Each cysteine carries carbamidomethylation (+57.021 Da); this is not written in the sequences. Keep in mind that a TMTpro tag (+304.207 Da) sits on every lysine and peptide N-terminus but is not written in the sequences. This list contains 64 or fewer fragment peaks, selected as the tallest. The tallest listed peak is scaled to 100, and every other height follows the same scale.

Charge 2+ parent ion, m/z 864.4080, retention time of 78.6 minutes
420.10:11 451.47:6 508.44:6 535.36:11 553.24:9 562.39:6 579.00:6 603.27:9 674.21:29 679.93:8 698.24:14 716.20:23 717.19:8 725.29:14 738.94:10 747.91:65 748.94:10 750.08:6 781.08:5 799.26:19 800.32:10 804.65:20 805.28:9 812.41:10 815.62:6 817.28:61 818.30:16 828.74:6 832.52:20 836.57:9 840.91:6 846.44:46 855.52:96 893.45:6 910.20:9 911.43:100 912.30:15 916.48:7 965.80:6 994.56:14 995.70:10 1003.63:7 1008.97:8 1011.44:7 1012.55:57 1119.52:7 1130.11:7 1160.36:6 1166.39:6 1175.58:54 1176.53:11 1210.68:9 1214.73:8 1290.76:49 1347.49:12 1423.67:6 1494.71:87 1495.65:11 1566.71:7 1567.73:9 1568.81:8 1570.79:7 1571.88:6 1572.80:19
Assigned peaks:
553.24  y5
716.20  y6
817.28  y7
916.48  y8
1166.39  y10
562.39  b3
725.29  b4
812.41  b5
911.43  b6
1012.55  b7
1175.58  b8
1290.76  b9
1347.49  b10
1494.71  b11
420.10  y4-H2O
698.24  y6-H2O
799.26  y7-H2O
893.45  b6-H2O
994.56  b7-H2O
855.52  prec-H2O^2
717.19  y6 M+1
800.32  y7-H2O M+1
818.30  y7 M+1
912.30  b6 M+1
995.70  b7-H2O M+1
1176.53  b8 M+1
1495.65  b11 M+1
Proposed peptides:
1. AGEYSVTYDGFNT (very strong)
Mods: only the fixed ones
Chemical formula: C71[13C]7H111N15[15N]2O27
Calculated mass: 1726.8011 Da
Precursor mass error: +0.2 ppm
Explained intensity: 63%
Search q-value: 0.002
Measured neutral mass: 1726.801 Da
Cleavage: one end was not made by the enzyme

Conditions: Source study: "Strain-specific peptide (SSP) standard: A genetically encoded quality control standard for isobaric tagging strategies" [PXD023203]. In terms of species, the sample is from Mus musculus. Sample conditions: material: liver; mixed channels: liver from 8 mouse strains (129S1/SvImJ, A/J, C57BL/6J, CAST/EiJ, NOD/ShiLtJ, NZO/HlLtJ, PWK/PhJ, WSB/EiJ). The protease used was trypsin. Recorded with CID fragmentation (instrument: Orbitrap Eclipse). Fragments were measured at unit resolution, so match them within 0.5 m/z.